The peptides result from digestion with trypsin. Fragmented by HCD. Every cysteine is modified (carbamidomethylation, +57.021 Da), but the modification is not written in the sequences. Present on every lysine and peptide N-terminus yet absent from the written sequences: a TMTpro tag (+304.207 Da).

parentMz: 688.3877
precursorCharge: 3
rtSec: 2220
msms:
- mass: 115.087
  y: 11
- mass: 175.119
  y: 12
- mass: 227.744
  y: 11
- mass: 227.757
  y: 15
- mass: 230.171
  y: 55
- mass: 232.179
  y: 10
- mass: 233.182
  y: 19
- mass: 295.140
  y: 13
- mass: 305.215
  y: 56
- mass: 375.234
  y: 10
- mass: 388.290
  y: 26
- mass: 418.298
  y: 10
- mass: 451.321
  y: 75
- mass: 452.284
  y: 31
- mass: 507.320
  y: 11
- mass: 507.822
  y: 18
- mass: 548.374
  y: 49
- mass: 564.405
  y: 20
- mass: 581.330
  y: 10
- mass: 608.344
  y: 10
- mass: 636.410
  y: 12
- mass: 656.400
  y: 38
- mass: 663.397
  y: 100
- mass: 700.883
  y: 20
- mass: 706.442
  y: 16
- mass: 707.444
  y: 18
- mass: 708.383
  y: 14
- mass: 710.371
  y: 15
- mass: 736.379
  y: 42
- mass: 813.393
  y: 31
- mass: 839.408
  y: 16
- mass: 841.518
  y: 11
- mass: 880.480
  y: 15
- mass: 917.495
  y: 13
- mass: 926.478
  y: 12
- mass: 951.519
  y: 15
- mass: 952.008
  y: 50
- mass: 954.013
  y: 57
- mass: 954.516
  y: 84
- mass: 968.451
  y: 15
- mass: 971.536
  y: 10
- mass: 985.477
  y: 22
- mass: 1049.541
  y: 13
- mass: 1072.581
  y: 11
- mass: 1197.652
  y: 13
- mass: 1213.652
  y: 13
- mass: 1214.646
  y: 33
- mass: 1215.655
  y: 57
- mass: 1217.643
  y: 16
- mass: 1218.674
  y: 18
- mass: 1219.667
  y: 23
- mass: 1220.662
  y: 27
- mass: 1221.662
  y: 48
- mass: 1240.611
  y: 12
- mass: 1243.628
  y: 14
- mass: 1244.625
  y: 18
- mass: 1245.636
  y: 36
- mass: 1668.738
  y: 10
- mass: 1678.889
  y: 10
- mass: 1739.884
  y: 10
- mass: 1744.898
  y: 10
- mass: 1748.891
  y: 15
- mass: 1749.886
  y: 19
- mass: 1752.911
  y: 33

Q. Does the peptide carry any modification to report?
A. None to report.

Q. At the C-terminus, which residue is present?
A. Lysine (K)

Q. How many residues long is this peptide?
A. 9 residues.

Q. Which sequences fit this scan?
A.
  FEEEEKPDK (0.99)

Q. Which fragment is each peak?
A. 305.22 tag ion | 451.32 y1 | 452.28 b1 | 581.33 b2 | 663.40 y3 | 700.88 b6++ | 710.37 b3 | 839.41 b4 | 968.45 b5